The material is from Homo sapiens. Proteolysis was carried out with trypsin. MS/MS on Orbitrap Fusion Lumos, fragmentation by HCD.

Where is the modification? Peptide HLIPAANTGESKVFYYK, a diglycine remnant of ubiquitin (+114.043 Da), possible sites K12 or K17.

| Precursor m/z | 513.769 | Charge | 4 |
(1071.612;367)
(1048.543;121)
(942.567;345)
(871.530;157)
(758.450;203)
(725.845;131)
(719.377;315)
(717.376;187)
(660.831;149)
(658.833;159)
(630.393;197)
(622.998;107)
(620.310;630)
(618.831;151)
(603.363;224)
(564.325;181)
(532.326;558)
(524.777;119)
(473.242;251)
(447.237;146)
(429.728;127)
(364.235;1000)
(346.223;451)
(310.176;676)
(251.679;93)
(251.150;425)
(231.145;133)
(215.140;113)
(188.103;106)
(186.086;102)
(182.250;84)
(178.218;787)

Evidence: y2 at 310.176, y4 at 620.310 and y5 at 719.377. Fits K12. Does not fit K17. The location is K12: HLIPAANTGESK(gg)VFYYK.

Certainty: 0.99
Peaks accounted for:
310.176 y2
473.242 y3
620.310 y4
719.377 y5
1048.543 y7
524.777 y7^2
251.150 b2
364.235 b3
231.145 b4^2
532.326 b5
603.363 b6
346.223 b3-H2O
429.728 b9-NH3^2
658.833 b12-NH3^2
186.086 int(AN)